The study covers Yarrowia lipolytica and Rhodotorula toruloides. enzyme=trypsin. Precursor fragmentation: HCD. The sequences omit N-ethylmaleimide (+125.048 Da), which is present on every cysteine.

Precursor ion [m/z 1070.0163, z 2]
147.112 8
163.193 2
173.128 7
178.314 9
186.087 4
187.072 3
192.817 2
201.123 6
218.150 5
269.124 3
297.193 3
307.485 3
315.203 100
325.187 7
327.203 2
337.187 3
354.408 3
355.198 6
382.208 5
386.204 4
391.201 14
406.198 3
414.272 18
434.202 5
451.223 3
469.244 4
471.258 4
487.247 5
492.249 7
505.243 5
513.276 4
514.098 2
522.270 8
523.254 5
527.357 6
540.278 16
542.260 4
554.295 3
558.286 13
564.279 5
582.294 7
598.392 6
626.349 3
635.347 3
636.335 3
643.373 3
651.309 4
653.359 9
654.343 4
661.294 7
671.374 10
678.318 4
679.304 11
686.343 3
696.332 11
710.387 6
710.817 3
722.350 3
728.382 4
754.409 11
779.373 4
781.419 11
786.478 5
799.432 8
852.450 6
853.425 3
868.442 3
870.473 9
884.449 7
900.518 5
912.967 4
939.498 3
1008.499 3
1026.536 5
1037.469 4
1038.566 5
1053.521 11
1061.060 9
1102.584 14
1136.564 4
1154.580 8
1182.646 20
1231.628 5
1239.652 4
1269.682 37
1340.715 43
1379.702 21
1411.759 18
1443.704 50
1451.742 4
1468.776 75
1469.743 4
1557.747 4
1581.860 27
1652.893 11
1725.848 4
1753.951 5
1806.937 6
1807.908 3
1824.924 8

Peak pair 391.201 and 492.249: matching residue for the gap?
The interval measures 101.048 and matches threonine (T), residue mass 101.048.

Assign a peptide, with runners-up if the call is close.
GAGEGPLNPDEPTLAEVTPM(ox)K [0.99]

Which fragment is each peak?
147.11 -> y1, 391.20 -> y3, 492.25 -> y4, 1102.58 -> y10, 1231.63 -> y11, 1443.70 -> y13, 722.35 -> y13(2+), 1557.75 -> y14, 779.37 -> y14(2+), 884.45 -> y16(2+), 1824.92 -> y17, 912.97 -> y17(2+), 186.09 -> b3, 582.29 -> b7, 696.33 -> b8, 1037.47 -> b11, 327.20 -> y3-CH4SO, 1379.70 -> y13-CH4SO, 852.45 -> y16-CH4SO(2+), 564.28 -> b7-H2O, 678.32 -> b8-H2O, 679.30 -> b8-NH3, 554.30 -> a7